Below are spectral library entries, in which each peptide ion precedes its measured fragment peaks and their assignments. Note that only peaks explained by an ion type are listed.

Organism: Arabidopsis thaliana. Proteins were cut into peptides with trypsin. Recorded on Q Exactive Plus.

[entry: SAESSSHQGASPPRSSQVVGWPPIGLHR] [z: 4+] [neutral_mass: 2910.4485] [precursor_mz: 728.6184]
mass/charge,Height,ion
131.08,48,a(2)
159.08,60,b(2)
159.09,626,imm(W)
175.12,70,y(1)
216.11,63,internal-GW-CO
244.11,50,internal-GW
346.71,167,y(6)++
395.24,1000,y(7)++
482.28,114,y(4)
595.37,76,y(5)
615.36,41,internal-PPIGLH
658.28,16,a(7)
686.28,52,b(7)
692.42,625,y(6)
772.45,39,y(7)-NH3
777.35,17,b(16)++
789.47,771,y(7)
814.33,70,b(8)
832.37,56,b(17)-H2O++
841.38,311,b(17)++
890.91,267,b(18)++
940.45,123,b(19)++
959.95,33,b(20)-H2O++
960.45,63,b(20)-NH3++
968.96,464,b(20)++
975.56,29,y(8)
1011.42,31,b(11)-H2O
1029.42,77,b(11)
1032.57,107,y(9)
1062.00,110,b(21)++
Certainty: 0.99